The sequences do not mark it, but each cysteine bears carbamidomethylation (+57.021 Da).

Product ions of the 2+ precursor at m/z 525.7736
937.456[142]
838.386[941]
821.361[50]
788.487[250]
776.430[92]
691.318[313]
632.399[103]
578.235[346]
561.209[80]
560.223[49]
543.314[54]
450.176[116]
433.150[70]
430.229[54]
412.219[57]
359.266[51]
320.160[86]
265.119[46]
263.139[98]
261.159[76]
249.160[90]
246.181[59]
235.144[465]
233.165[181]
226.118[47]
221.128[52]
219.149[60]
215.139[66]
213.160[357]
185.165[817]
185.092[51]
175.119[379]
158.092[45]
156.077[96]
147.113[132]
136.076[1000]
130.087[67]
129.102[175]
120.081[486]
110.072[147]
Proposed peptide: IVFLQCDR
Confidence: high
Alternatives: none found
PTMs: only the fixed ones | Chemical formula: C46H75N13O13S | Calculated mass: 1049.5328 Da | Precursor mass error: -0.1 ppm | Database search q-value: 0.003 | Observed mass: 1049.533 Da | Order not shown by the fragments: C6-D7
Annotation: 175.119 y1, 450.176 y3, 578.235 y4, 691.318 y5, 838.386 y6, 937.456 y7, 213.160 b2, 158.092 y1-NH3, 433.150 y3-NH3, 560.223 y4-H2O, 561.209 y4-NH3, 821.361 y6-NH3, 185.165 a2, 233.165 internal FL-CO, 261.159 internal FL, 120.081 F immonium

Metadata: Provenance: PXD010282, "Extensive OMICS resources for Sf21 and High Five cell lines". Species listed for the study: Spodoptera frugiperda and Trichoplusia ni. Recorded for this sample: strain: Sf21; material: cells; extract: tryptic peptides, high pH reversed-phase prefractionated; method: MaxQuant Andromeda peak list, HCD FTMS. Protease: trypsin. Processing: isotope clusters collapsed and converted to charge 1; other peaks left as measured.